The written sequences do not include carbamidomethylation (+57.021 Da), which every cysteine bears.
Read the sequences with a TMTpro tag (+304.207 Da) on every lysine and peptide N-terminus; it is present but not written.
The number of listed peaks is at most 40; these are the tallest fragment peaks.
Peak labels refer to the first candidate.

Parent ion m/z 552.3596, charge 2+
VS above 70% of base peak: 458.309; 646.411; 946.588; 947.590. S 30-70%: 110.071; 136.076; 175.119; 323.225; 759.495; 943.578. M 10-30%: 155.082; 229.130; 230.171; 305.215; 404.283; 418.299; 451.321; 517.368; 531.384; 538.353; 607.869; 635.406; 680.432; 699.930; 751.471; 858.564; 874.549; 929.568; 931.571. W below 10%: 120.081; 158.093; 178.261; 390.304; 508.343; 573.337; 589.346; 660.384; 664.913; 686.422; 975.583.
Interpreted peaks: 175.119 y1 +R, 458.309 y4 +IVA, 573.337 y5 +D, 686.422 y6 +L, 418.299 b1 +L, 531.384 b2 +L, 646.411 b3 +D, 759.495 b4 +I, 858.564 b5 +V, 158.093 y1-NH3, 229.130 y2-NH3, 390.304 a1, 305.215 cleaved tag
Leading candidate: LLDIVAR
Conf.: 99%
PTMs: only the fixed ones
Formula: C44[13C]7H91N11[15N]2O13
Calculated monoisotopic mass: 1102.7035 Da
Error: +1.1 ppm
Source protein: Heat shock protein 75 kDa, mitochondrial (Trap1, Q9CQN1)
Measured neutral mass: 1102.705 Da

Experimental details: The analysed material came from Mus musculus. Conditions of this sample: material: heart. Peptides were generated by digestion with trypsin. MS instrument: Orbitrap Fusion Lumos | fragmentation: HCD.